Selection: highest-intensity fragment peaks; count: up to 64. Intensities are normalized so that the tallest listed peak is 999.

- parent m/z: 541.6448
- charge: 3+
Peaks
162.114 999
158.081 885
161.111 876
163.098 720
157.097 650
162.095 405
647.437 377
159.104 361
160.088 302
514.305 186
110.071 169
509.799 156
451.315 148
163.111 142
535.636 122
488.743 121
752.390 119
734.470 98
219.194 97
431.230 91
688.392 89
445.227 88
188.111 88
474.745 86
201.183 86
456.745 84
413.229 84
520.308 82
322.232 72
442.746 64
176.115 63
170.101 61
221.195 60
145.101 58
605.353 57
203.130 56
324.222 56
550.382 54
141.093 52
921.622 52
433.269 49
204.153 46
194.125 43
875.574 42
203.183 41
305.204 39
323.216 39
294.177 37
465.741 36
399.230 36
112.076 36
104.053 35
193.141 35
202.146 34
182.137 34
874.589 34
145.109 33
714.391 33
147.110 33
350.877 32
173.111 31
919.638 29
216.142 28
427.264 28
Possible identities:
  (+304.21)-QATM(+15.99)HSPVK(+304.21): 99%
PTMs: an iTRAQ 8-plex tag on the N-terminus, oxidation on M4 and an iTRAQ 8-plex tag on K9
Monoisotopic mass: 1621.9071 Da
Error: +3.3 ppm
Intensity explained: 18%
Measured neutral mass: 1621.913 Da
Ion assignments: 647.437 = y3, 110.071 = imm(H), 451.315 = y1, 535.636 = parent-H2O+++, 488.743 = b6++, 752.390 = b4, 734.470 = y4, 688.392 = b4-CH4SO, 445.227 = b5++, 520.308 = parent-CH4SO+++, 605.353 = b3, 324.222 = y3++, 550.382 = y2, 433.269 = b1, 104.053 = imm(M), 427.264 = y5-H2O++

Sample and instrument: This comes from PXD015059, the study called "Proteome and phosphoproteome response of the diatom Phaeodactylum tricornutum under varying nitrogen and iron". Sample from Phaeodactylum tricornutum. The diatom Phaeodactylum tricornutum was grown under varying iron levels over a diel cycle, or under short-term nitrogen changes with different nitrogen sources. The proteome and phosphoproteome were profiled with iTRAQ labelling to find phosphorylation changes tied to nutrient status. Experimental condition: material: cells; fraction: fraction 1. Instrument for these spectra: LTQ Orbitrap Velos.